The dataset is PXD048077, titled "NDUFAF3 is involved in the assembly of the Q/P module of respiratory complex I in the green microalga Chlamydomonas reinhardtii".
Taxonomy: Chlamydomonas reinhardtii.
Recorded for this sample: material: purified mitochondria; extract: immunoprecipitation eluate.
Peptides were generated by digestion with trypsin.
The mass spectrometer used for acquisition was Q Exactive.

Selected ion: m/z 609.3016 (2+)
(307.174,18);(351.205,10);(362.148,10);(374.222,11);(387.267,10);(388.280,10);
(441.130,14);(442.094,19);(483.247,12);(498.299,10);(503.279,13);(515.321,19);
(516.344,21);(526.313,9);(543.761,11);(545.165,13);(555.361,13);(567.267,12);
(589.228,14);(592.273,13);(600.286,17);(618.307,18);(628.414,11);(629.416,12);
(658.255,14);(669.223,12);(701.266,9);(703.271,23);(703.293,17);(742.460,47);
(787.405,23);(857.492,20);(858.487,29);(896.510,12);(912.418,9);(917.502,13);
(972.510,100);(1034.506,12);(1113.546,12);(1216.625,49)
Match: NMDDNIQVLR, 99%
Modified residues: none; Elemental formula: C49H84N16O18S; Precursor mass error: +1.3 ppm; Intensity explained: 37%; Protein's organism: Chlamydomonas reinhardtii; Neutral mass: 1216.589 Da
Peak identities: 387.267 y3; 498.299 y4-NH3; 515.321 y4; 543.761 y9-NH3^2; 600.286 prec-H2O^2; 628.414 y5; 703.271 b6; 742.460 y6; 857.492 y7; 972.510 y8